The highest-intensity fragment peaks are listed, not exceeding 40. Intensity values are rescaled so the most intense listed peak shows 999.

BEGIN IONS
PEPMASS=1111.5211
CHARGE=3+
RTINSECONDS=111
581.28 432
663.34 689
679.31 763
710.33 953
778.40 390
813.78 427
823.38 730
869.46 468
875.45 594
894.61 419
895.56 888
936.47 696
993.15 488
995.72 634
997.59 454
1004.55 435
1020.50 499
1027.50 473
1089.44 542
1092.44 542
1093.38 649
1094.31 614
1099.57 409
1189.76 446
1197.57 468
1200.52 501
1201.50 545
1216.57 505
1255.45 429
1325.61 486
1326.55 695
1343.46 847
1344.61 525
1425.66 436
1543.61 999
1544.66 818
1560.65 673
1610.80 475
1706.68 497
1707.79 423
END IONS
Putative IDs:
  IEDGINQVQC[Carbamidomethyl]SVAEYP[Oxidation]EAITYLLEQYDR (prob. 35%)
Precursor neutral mass: 3331.541 Da
Interpreted peaks: y(4)+ (581.28), y(5)+ (710.33), y(6)+ (823.38), b(8)+ (869.46), y(14)++ (895.56), y(7)+ (936.47), y(16)++ (995.72), b(9)+ (997.59), y(8)+ (1099.57), y(9)+ (1200.52), b(22)++ (1255.45), b(12)+ (1343.46), b(12)+ iso1 (1344.61), b(14)+ (1543.61), b(14)+ iso1 (1544.66), b(15)+ (1706.68), b(15)+ iso1 (1707.79)

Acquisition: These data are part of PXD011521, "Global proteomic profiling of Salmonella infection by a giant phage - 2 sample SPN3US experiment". Enzyme: trypsin. The instrument used was LTQ Orbitrap Velos. Expect fragment mass errors of up to 0.5 m/z.